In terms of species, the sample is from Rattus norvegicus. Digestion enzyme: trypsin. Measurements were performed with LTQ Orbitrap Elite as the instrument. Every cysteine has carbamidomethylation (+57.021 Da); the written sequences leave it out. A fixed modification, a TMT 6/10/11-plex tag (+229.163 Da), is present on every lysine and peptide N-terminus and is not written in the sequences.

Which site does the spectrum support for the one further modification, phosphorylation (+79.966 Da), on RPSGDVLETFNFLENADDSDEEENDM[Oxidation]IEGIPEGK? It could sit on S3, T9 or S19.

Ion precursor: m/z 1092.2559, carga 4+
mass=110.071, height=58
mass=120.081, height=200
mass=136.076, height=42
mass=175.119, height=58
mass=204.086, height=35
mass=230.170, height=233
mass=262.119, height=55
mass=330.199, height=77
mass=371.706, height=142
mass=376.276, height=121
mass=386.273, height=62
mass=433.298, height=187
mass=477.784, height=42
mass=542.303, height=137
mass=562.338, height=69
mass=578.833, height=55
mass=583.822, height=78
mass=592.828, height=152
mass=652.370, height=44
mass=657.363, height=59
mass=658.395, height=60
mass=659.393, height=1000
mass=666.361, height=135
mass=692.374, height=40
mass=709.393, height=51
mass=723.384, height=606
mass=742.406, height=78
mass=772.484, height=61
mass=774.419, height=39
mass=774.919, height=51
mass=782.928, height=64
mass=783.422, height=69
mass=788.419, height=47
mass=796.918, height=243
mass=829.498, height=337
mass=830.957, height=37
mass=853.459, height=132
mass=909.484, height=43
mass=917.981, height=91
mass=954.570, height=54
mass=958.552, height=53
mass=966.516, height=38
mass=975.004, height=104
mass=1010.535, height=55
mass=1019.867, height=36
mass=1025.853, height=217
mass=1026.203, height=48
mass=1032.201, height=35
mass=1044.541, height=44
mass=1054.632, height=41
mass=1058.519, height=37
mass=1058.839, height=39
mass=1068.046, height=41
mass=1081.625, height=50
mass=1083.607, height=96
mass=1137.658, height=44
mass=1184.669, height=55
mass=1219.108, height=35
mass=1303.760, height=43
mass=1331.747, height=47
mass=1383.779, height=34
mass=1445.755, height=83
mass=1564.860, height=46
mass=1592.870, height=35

Placement on S19 fits b9++ at 592.828, b11++ at 723.384 and b12++ at 796.918; placement on T9 does not. The modification must be on S19, not on S3, to fit b9++ at 592.828, b11++ at 723.384 and b12++ at 796.918. Modification site S19, peptide RPSGDVLETFNFLENADDS[Phospho]DEEENDM[Oxidation]IEGIPEGK.

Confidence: high, 90%
Matched peaks:
376.276 → y1
433.298 → y2
562.338 → y3
659.393 → y4
330.199 → y4++
772.484 → y5
829.498 → y6
958.552 → y7
386.273 → b1
742.406 → b5
371.706 → b5++
477.784 → b7++
1083.607 → b8
542.303 → b8++
592.828 → b9++
666.361 → b10++
1445.755 → b11
723.384 → b11++
796.918 → b12++
853.459 → b13++
917.981 → b14++
975.004 → b15++
1068.046 → b17++
583.822 → b9-H2O++
657.363 → b10-H2O++
262.119 → int. FN
120.081 → imm(F)
230.170 → intact tag